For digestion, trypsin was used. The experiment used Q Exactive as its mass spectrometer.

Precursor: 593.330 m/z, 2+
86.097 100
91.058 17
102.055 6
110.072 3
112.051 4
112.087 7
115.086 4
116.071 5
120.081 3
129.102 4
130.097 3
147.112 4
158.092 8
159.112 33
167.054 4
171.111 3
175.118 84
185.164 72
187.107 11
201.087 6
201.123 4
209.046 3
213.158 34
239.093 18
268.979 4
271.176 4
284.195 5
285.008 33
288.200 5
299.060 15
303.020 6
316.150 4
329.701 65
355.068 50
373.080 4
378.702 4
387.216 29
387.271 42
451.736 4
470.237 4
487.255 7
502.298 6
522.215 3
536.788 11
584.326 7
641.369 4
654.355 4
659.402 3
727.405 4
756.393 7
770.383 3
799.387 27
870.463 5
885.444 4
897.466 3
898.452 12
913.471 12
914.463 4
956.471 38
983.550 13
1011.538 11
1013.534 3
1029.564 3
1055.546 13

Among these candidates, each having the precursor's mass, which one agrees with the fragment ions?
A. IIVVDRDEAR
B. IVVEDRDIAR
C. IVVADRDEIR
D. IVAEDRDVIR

D (IVAEDRDVIR).

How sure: confident, 99%
Assignments: [(86.10, "imm(L/I)"), (102.06, "imm(E)"), (112.09, "imm(R-NH3)"), (158.09, "y1-NH3"), (171.11, "internal VA"), (175.12, "y1"), (185.16, "a2"), (201.09, "internal AE"), (213.16, "b2"), (271.18, "y2-NH3"), (284.20, "b3"), (288.20, "y2"), (329.70, "y5^2"), (378.70, "y6-NH3^2"), (387.22, "y6^2"), (387.27, "y3"), (451.74, "y7^2"), (487.26, "y8^2"), (502.30, "y4"), (536.79, "y9^2"), (584.33, "prec-H2O^2"), (641.37, "y5-NH3"), (756.39, "y6-NH3"), (799.39, "b7"), (870.46, "a8"), (885.44, "y7-NH3"), (898.45, "b8"), (956.47, "y8-NH3"), (983.55, "a9"), (1011.54, "b9"), (1055.55, "y9-NH3")]